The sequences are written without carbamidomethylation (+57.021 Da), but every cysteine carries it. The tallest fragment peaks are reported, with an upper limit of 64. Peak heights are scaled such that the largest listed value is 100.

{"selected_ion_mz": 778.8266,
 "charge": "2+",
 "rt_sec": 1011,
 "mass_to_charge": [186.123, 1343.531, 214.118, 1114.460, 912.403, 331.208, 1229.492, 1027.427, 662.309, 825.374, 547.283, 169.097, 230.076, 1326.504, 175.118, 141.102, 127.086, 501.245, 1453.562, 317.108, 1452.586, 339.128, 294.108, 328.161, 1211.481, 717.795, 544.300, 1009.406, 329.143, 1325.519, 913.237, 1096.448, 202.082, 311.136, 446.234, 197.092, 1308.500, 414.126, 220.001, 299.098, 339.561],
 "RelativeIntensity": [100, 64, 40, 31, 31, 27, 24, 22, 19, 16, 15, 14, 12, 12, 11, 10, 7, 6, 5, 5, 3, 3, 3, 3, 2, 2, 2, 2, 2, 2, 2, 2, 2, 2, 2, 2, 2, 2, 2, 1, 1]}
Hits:
#1 NVNDSDSYDTDGVR - 0.99
Mods: none; Theoretical neutral mass: 1555.6387 Da; Mass error: -0.0 ppm; Matched intensity: 87%; Backbone bonds with an ion: 11 of 13; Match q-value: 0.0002; Neutral mass: 1555.639 Da; Order not shown by the fragments: N1-V2, G12-V13
Ions assigned: y1 = 175.118, a2 = 186.123, b2-NH3 = 197.092, internal ND-CO = 202.082, b2 = 214.118, internal ND = 230.076, internal NDS-H2O = 299.098, b3-NH3 = 311.136, internal NDS = 317.108, b3 = 328.161, internal VND = 329.143, y3 = 331.208, y4 = 446.234, y5 = 547.283, y6 = 662.309, y7 = 825.374, y8 = 912.403, y9 = 1027.427, y10-H2O = 1096.448, y10 = 1114.460, y11-H2O = 1211.481, y11 = 1229.492, y12-H2O = 1325.519, y12-NH3 = 1326.504, y12 = 1343.531

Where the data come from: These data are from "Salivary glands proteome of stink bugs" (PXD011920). Sample conditions: material: salivary glands (mature females); extract: soluble protein, trypsin digest. For digestion, trypsin was used. What were the spectra measured on? Q Exactive Plus.